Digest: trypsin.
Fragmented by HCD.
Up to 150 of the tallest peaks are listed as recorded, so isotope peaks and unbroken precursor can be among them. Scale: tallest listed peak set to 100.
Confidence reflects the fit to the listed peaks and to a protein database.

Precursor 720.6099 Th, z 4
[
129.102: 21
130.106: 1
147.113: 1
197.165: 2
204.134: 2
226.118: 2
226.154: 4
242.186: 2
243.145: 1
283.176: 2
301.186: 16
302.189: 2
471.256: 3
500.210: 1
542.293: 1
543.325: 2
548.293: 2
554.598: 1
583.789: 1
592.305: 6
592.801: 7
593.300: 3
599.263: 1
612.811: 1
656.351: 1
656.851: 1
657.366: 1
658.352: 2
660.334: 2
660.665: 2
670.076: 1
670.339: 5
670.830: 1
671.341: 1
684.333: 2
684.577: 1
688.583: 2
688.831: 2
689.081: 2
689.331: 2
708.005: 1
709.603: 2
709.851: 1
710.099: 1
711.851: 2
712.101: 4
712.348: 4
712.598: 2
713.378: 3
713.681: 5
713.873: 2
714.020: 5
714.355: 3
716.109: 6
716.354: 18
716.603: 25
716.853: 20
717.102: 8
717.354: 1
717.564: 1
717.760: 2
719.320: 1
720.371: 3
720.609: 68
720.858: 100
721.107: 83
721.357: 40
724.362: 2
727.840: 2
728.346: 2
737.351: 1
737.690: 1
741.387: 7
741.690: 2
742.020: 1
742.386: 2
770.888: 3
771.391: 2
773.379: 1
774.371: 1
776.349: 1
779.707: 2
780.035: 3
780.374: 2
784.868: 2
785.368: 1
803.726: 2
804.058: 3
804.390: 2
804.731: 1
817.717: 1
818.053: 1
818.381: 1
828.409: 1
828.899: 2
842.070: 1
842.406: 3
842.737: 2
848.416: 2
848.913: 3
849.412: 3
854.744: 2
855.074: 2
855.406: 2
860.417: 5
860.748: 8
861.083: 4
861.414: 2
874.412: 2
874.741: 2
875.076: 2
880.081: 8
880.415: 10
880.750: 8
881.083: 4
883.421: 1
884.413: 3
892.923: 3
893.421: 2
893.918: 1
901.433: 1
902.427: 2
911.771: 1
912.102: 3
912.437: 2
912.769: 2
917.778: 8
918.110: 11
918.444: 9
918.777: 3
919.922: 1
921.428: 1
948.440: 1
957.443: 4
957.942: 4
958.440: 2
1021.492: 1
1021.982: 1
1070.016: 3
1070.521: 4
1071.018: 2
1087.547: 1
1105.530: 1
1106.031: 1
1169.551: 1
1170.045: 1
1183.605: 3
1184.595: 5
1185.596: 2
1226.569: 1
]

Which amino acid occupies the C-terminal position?
K (lysine).

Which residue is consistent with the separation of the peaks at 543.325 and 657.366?
That is a gap of 114.041, so it matches asparagine (N) (residue mass 114.043).

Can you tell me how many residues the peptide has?
The peptide has 26 residues.

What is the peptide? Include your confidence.
KLNDAQAPKEEDN(+0.98)NKPGKEDNNKPGK
Confidence in the match: 0.90

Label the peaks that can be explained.
720.858 [prec++++ isotope], 721.107 [prec++++ 2nd isotope], 720.609 [prec++++], 721.357 [prec++++ 3rd isotope], 716.603 [prec-NH3++++ isotope], 129.102 [y1-H2O], 716.853 [prec-NH3++++ 2nd isotope], 716.354 [prec-NH3++++], 301.186 [y3], 918.110 [y25+++ isotope], 880.415 [y24+++ isotope], 918.444 [y25+++ 2nd isotope], 880.750 [y24+++ 2nd isotope], 880.081 [y24+++], 860.748 [b23+++ isotope], 917.778 [y25+++], 717.102 [prec-NH3++++ 3rd isotope], 741.387 [b7], 716.109 [prec-H2O++++], 592.305 [y11++], 860.417 [b23+++], 713.681 [y19+++], 714.020 [y19+++ isotope], 957.443 [y17++], 881.083 [y24+++ 3rd isotope], 1070.521 [y19++ isotope], 957.942 [y17++ isotope], 861.083 [b23+++ 2nd isotope], 226.154 [int PK], 713.378 [y13++], 1070.016 [y19++], 1183.605 [y11], 848.913 [b15++], 714.355 [y19+++ 2nd isotope], 918.777 [y25+++ 3rd isotope], 884.413 [y8-NH3], 770.888 [y14++], 804.058 [y22+++ isotope], 780.035 [b21+++ isotope], 842.406 [y23+++ isotope], 892.923 [y16++], 912.102 [b25+++ isotope], 471.256 [b4], 849.412 [b15++ isotope], 893.421 [y16++ isotope], 742.386 [b7 isotope], 727.840 [b13++], 302.189 [y3 isotope], 543.325 [y5], 689.081 [y25++++ 2nd isotope], 771.391 [y14++ isotope], 780.374 [b21+++ 2nd isotope], 688.831 [y25++++ isotope], 804.390 [y22+++ 2nd isotope], 548.293 [b10++], 803.726 [y22+++], 741.690 [b20+++], 1071.018 [y19++ 2nd isotope], 242.186 [b2], 912.437 [b25+++ 2nd isotope], 688.583 [y25++++], 779.707 [b21+++], 958.440 [y17++ 2nd isotope], 204.134 [y2], 283.176 [y3-H2O], 689.331 [y25++++ 3rd isotope], 912.769 [b25+++ 3rd isotope], 660.334 [b18+++], 728.346 [b13++ isotope], 784.868 [b14++], 861.414 [b23+++ 3rd isotope], 842.737 [y23+++ 2nd isotope], 724.362 [b7-NH3], 660.665 [b18+++ isotope], 657.366 [y6], 130.106 [y1-H2O isotope], 842.070 [y23+++], 948.440 [y17-H2O++], 818.053 [b22+++ isotope], 1169.551 [y21++], 883.421 [y8-H2O], 737.690 [y20+++ isotope], 911.771 [b25+++], 901.433 [y8], 656.351 [y12++], 1105.530 [y20++], 542.293 [b5], 737.351 [y20+++], 243.145 [int NK], 612.811 [b11++], 893.918 [y16++ 2nd isotope], 656.851 [y12++ isotope], 147.113 [y1], 1106.031 [y20++ isotope], 817.717 [b22+++], 828.409 [y15++], 1021.492 [y18++], 785.368 [b14++ isotope], 1170.045 [y21++ isotope], 818.381 [b22+++ 2nd isotope], 583.789 [y11-NH3++], 804.731 [y22+++ 3rd isotope], 742.020 [b20+++ isotope], 599.263 [int PKEED], 776.349 [b14-NH3++]